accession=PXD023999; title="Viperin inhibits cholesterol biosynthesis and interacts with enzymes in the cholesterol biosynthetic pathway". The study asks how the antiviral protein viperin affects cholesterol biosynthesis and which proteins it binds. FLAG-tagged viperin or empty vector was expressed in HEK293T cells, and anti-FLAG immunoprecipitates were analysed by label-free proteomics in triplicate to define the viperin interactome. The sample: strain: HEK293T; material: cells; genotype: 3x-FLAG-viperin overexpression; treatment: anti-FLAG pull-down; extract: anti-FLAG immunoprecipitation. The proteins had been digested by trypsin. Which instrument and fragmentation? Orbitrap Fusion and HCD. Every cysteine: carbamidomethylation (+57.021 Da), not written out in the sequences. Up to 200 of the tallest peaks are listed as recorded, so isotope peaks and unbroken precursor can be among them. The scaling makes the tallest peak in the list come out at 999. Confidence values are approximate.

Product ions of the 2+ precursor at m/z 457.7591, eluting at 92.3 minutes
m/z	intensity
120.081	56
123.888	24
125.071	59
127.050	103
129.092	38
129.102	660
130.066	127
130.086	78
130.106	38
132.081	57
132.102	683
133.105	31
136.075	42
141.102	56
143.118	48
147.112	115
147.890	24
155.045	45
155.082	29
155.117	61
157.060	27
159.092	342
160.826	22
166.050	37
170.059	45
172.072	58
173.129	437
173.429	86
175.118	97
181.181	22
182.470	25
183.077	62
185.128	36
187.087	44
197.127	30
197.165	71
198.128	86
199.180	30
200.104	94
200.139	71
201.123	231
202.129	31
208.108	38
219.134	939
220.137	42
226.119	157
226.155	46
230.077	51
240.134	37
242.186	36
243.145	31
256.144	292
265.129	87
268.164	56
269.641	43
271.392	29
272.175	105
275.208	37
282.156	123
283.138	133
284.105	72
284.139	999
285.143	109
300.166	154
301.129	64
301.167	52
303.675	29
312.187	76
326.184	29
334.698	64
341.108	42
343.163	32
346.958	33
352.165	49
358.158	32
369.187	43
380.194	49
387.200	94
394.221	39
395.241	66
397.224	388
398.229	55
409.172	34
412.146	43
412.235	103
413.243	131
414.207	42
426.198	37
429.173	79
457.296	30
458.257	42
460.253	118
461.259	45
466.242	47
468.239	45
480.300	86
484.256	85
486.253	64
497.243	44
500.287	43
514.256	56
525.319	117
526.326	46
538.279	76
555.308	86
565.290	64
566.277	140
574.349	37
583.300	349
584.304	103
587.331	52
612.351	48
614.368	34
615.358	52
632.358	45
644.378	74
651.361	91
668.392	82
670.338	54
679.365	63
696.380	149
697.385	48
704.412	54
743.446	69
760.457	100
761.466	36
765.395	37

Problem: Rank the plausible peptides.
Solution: GNKPWISL
Confidence in the match: high, 99%

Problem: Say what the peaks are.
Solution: 132.102 y1; 133.105 y1 isotope; 155.045 b2-NH3; 159.092 W immonium; 172.072 b2; 201.123 y2-H2O; 202.129 y2-H2O isotope; 219.134 y2; 220.137 y2 isotope; 272.175 a3; 282.156 b3-H2O; 283.138 b3-NH3; 300.166 b3; 301.167 b3 isotope; 380.194 b4-NH3; 387.200 internal WIS; 397.224 b4; 398.229 b4 isotope; 412.235 internal KPW; 484.256 internal PWIS; 500.287 y4-H2O; 525.319 internal KPWI; 526.326 internal KPWI isotope; 555.308 a5; 565.290 b5-H2O; 566.277 b5-NH3; 583.300 b5; 584.304 b5 isotope; 668.392 a6; 696.380 b6; 697.385 b6 isotope; 743.446 y6

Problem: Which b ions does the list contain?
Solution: b2, b3, b4, b5 and b6.

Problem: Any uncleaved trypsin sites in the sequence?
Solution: Zero.

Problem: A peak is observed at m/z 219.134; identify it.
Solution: m/z 219.134 is identified as y2, representing the last 2 residues (SL), charge 1+.

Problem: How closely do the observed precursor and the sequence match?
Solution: Compared with the calculated m/z (457.7584), the error amounts to +1.6 ppm.